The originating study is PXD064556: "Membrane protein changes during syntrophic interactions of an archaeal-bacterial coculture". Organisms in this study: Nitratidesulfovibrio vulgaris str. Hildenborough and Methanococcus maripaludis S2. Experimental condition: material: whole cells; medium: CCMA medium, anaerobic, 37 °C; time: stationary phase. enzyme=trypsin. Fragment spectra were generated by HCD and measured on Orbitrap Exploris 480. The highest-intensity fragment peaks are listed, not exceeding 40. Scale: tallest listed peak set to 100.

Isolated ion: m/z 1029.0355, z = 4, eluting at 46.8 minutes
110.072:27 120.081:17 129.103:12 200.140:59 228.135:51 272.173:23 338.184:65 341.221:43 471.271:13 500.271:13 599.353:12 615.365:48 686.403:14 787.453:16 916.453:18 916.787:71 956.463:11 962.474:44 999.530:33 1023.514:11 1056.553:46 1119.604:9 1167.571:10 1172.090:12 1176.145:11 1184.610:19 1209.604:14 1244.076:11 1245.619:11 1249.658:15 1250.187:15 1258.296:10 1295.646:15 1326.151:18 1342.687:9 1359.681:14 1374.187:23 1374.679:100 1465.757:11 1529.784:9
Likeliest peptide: NLIFGANYLQSHILHFYHLSAQDFVQGPDTAPFVPR
Est. probability: 90%
Lower-ranked matches: none
Chemical formula: C193H278N50O51
Calculated monoisotopic mass: 4112.0697 Da
Mass error: +10.5 ppm
Bonds covered: 10 of 35
Species: Nitratidesulfovibrio vulgaris
Fragment ions: 338.184 is int SHI, 200.140 is a_2, 228.135 is b_2, 615.365 is y_5, 1056.553 is y_10, 341.221 is b_3, 999.530 is y_9, 110.072 is immonium H, 272.173 is y_2, 1184.610 is y_11, 916.453 is y_17++, 120.081 is immonium F, 787.453 is y_7, 686.403 is y_6, 500.271 is y_9++, 1258.296 is y_33+++